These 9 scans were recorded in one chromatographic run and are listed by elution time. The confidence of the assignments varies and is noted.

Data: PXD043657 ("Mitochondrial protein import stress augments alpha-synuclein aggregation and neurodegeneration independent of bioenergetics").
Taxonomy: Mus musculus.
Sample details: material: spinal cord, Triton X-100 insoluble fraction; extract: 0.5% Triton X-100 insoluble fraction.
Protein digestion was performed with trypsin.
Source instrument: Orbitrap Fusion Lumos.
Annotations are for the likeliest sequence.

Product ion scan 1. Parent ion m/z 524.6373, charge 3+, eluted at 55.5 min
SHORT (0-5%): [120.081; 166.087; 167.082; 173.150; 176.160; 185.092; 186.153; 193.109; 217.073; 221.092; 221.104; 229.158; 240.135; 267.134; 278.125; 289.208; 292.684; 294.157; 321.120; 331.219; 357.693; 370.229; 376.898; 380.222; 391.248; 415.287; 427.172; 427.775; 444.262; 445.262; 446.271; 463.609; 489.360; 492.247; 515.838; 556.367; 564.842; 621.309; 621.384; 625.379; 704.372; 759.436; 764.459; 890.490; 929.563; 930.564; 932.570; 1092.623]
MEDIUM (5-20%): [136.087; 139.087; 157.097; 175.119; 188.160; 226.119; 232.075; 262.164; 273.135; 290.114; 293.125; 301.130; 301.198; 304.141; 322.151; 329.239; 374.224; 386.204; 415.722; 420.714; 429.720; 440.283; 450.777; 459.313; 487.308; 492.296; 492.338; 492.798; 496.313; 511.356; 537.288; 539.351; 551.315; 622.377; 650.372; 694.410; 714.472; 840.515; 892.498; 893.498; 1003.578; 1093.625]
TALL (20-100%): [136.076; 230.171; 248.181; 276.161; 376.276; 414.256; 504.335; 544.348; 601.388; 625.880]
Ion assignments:
376.28: y1 +K(+229.16)
504.34: y2 +Q
601.39: y3 +P
301.20: y3(2+)
714.47: y4 +L
331.22: b1 +(+229.16)-T
414.26: b2 +T(-18.01)
551.32: b3 +H
276.16: b3(2+)
357.69: b4(2+) +Y
386.20: b5(2+) +G
429.72: b6(2+) +S
487.31: y2-17
292.68: y3-17(2+)
840.52: y6-18
1003.58: y7-18
420.71: b6-18(2+)
136.08: immonium Y
230.17: cleaved tag
Best match: (+229.16)-TT(-18.01)HYGSLPQK(+229.16), 0.85 or anything else, 0.15
Theoretical neutral mass: 1570.8873 Da; Cleavages seen: 9 of 9; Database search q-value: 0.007; Protein: Myelin basic protein (Mbp, P04370)

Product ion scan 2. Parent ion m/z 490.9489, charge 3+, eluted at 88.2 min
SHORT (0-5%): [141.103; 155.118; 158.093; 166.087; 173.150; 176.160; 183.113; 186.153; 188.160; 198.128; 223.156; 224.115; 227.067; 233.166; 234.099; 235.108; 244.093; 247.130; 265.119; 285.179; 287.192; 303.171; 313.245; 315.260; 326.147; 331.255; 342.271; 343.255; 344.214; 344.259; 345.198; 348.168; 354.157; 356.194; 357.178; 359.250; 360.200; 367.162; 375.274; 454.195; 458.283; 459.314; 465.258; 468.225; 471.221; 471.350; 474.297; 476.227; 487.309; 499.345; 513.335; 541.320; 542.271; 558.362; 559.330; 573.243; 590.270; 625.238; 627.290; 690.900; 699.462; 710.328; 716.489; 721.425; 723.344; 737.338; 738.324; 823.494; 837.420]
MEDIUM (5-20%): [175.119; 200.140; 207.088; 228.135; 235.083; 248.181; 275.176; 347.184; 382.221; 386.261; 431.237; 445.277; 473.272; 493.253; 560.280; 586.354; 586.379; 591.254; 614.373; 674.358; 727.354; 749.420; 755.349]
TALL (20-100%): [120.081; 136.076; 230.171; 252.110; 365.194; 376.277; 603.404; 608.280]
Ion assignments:
376.28: y1 +K(+229.16)
603.40: y3 +NI
716.49: y4 +I
252.11: b2 +HN
365.19: b3 +L
493.25: b4 +Q
247.13: b4(2+)
608.28: b5 +D
755.35: b6 +F
359.25: y1-17
471.35: y2-18
586.38: y3-17
699.46: y4-17
234.10: b2-18
235.08: b2-17
347.18: b3-18
348.17: b3-17
476.23: b4-17
590.27: b5-18
591.25: b5-17
737.34: b6-18
738.32: b6-17
224.12: a2
465.26: a4
727.35: a6
200.14: int. NL-28
228.14: int. NL
244.09: int. QD
356.19: int. NLQ
357.18: int. LQD
471.22: int. NLQD
120.08: immonium F
230.17: cleaved tag
Best match: HNLQDFINIK(+229.16), 0.99
Theoretical neutral mass: 1469.8194 Da; Cleavages seen: 7 of 9; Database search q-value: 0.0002; Protein: Microtubule-associated protein 1B (Map1b, P14873)

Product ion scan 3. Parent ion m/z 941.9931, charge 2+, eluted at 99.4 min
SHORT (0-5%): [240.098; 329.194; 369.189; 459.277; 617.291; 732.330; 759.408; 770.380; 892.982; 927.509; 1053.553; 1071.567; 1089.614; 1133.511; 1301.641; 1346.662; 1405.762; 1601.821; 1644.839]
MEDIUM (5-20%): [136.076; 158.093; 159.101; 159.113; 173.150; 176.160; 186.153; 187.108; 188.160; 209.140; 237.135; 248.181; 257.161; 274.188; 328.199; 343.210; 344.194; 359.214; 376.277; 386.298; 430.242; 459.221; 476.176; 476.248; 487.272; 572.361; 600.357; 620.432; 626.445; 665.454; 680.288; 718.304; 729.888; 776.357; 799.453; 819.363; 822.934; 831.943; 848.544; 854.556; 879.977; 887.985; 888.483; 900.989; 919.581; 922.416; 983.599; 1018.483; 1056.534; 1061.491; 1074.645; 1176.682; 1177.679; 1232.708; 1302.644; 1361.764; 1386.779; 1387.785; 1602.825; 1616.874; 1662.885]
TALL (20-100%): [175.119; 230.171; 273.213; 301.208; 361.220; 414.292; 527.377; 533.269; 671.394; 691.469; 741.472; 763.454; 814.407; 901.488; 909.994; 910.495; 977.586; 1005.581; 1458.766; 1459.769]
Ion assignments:
175.12: y1 +R
274.19: y2 +V
361.22: y3 +S
476.25: y4 +D
301.21: b1 +(+229.16)-A
414.29: b2 +I
527.38: b3 +L
626.45: b4 +V
763.45: b5 +D(+21.98)
1005.58: b7 +LE
158.09: y1-17
257.16: y2-17
343.21: y3-18
344.19: y3-17
459.22: y4-17
273.21: a1
386.30: a2
977.59: a7
230.17: cleaved tag
Best match: (+229.16)-AILVDLEP(+15.99)GTMDSVR plus a sodium ion in place of a proton (+21.982 Da), site not determined, 0.80 or (+229.16)-AILVDLEPGTM(+15.99)DSVR plus a sodium ion in place of a proton (+21.982 Da), site not determined, 0.10
Positional isomers that this scan does not fully resolve.

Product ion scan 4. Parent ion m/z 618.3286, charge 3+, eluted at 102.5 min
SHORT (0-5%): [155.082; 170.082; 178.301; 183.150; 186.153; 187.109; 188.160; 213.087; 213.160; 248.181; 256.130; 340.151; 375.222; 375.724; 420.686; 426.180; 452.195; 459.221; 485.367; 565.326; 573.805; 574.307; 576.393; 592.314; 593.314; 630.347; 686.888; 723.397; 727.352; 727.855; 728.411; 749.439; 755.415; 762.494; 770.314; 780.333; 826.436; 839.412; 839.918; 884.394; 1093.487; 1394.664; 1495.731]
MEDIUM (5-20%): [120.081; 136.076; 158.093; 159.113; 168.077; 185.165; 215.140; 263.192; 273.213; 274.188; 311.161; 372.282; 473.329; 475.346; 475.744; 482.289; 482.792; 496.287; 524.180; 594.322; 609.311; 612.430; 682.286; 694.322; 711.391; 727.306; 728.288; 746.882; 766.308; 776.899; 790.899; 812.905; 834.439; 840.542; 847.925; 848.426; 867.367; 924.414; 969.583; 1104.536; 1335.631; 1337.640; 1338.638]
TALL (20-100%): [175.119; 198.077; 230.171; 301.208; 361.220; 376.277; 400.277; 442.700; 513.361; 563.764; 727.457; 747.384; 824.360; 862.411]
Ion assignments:
175.12: y1 +R
274.19: y2 +V
361.22: y3 +S
884.39: y8
442.70: y8(2+)
563.76: y10(2+) +LE
727.35: y13(2+) +LVD
301.21: b1 +(+229.16)-A
400.28: b2 +V
513.36: b3 +L
612.43: b4 +V
727.46: b5 +D
840.54: b6 +L
969.58: b7 +E
158.09: y1-17
770.31: y7-17
867.37: y8-17
273.21: a1
372.28: a2
485.37: a3
155.08: int. PG
159.11: int. SV-28
185.17: int. VL-28
187.11: int. SV
213.16: int. VL
256.13: int. PGT
524.18: int. PGTMD(+21.98)
230.17: cleaved tag
727.86: y13(2+) M+1
Best match: (+229.16)-AVLVDLEPGTMDSVR and a sodium ion in place of a proton (+21.982 Da), position not fixed by the fragments, 0.90

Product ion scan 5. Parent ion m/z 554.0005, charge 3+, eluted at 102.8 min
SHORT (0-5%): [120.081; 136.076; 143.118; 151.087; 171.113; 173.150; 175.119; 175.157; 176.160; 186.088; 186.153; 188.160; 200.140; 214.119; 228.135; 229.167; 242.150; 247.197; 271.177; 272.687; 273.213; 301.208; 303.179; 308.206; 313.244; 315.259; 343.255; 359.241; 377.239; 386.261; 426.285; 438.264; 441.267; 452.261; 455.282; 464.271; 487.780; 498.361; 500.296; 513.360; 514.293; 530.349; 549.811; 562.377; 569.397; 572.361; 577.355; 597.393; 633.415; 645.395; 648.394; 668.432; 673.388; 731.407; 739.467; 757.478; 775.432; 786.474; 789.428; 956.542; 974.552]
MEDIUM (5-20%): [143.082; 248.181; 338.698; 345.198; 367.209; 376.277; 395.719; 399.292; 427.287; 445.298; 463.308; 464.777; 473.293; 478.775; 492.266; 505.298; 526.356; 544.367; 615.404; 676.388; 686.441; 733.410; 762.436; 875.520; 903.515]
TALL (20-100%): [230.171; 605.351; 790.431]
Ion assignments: nothing assigned
Best match: unidentified

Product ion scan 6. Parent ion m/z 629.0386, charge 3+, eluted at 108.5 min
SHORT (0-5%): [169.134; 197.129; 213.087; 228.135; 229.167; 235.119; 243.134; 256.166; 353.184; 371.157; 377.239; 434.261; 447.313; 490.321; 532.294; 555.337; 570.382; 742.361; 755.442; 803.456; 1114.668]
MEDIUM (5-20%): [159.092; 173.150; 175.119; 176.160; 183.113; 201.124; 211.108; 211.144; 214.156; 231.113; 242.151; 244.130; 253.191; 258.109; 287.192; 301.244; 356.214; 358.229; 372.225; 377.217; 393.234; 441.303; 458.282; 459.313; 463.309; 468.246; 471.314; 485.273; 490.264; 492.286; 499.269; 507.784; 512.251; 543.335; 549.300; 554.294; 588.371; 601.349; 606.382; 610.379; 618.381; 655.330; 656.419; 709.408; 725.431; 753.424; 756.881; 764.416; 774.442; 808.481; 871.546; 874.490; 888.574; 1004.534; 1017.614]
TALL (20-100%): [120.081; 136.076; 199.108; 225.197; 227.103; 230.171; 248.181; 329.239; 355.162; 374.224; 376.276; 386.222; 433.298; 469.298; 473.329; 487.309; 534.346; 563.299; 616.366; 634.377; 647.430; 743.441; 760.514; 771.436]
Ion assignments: nothing assigned
Best match: not identified

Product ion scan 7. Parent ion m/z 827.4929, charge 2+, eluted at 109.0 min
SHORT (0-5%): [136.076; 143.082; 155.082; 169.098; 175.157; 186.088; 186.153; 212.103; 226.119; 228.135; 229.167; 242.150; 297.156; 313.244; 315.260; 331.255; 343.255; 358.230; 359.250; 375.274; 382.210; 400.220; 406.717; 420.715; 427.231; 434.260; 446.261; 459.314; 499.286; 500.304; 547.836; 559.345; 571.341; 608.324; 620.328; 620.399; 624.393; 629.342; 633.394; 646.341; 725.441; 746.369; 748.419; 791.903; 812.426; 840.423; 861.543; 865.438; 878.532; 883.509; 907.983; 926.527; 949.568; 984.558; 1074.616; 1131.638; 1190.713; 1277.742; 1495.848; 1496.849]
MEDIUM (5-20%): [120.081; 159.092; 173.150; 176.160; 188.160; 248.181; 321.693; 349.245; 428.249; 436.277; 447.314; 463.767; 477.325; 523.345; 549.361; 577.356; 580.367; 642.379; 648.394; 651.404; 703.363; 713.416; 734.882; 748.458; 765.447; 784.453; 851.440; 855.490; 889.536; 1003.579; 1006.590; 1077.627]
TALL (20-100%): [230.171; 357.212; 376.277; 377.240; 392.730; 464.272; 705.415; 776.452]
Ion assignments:
376.28: y1 +K(+229.16)
523.35: y2 +F
580.37: y3 +G
651.40: y4 +A
765.45: y5 +N
878.53: y6 +L
949.57: y7 +A
1006.59: y8 +G
1077.63: y9 +A
1190.71: y10 +L
1277.74: y11 +S
377.24: b1 +(+229.16)-F
464.27: b2 +S
577.36: b3 +L
648.39: b4 +A
705.42: b5 +G
776.45: b6 +A
889.54: b7 +L
1003.58: b8 +N
1074.62: b9 +A
1131.64: b10 +G
359.25: y1-17
633.39: y4-18
748.42: y5-17
446.26: b2-18
559.35: b3-18
349.25: a1
436.28: a2
549.36: a3
620.40: a4
748.46: a6
861.54: a7
186.09: int. NA
228.14: int. LN
242.15: int. LAG
120.08: immonium F
230.17: cleaved tag
Best match: (+229.16)-FSLAGALNAGFK(+229.16), 0.99
Theoretical neutral mass: 1652.9656 Da; Cleavages seen: 11 of 11; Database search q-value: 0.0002; Protein: Glial fibrillary acidic protein (Gfap, P03995)

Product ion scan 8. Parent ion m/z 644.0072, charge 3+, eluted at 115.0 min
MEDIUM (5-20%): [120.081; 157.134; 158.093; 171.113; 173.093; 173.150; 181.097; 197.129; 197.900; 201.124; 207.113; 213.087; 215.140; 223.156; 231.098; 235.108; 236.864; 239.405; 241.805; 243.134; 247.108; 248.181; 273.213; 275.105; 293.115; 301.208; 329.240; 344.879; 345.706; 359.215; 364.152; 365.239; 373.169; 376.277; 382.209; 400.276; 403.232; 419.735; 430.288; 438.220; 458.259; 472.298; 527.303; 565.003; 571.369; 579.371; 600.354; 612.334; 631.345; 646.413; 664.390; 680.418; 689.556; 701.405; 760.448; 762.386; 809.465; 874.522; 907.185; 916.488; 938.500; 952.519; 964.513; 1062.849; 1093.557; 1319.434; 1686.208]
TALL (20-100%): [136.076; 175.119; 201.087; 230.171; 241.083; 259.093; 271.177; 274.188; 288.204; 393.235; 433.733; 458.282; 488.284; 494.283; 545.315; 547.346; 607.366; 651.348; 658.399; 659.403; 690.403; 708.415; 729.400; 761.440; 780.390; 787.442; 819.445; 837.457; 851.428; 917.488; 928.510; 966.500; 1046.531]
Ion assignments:
175.12: y1 +R
288.20: y2 +I
488.28: y4 +AE
651.35: y5 +Y
780.39: y6 +E
851.43: y7 +A
964.51: y8 +L
1093.56: y9 +E
393.24: b1 +(+229.16)-Y
494.28: b2 +T
607.37: b3 +L
708.42: b4 +T
837.46: b5 +E
966.50: b6 +E
158.09: y1-17
271.18: y2-17
762.39: y6-18
690.40: b4-18
819.45: b5-18
365.24: a1
579.37: a3
680.42: a4
809.47: a5
938.50: a6
173.09: int. AE-28
197.13: int. TL-18
201.09: int. AE
207.11: int. YA-28
213.09: int. TE-18
215.14: int. TL
231.10: int. TE
235.11: int. YA
241.08: int. EE-18
243.13: int. EL
259.09: int. EE
275.11: int. EY-18
293.12: int. EY
364.15: int. AEY
136.08: immonium Y
230.17: cleaved tag
Best match: (+229.16)-YTLTEELAEYAEIR, 0.99
Theoretical neutral mass: 1928.9934 Da; Cleavages seen: 12 of 13; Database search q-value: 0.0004; Protein: Myelin-associated glycoprotein (Mag, P20917)

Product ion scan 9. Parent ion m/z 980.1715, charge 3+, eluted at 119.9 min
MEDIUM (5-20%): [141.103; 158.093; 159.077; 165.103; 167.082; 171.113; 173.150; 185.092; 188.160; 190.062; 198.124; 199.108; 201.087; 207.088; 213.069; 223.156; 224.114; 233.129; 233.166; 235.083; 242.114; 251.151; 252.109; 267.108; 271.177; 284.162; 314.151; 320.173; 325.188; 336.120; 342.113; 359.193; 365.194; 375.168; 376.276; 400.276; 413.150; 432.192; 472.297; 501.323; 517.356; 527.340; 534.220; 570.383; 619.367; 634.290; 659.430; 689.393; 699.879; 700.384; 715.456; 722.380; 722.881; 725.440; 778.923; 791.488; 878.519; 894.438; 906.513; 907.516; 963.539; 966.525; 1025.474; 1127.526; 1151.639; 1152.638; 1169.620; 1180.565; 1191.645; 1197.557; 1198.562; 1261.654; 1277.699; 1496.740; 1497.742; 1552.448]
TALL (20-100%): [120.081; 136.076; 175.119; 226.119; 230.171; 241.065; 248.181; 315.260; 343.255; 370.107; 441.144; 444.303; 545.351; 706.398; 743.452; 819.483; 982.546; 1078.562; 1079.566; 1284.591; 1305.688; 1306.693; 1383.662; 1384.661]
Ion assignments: nothing assigned
Best match: no peptide assigned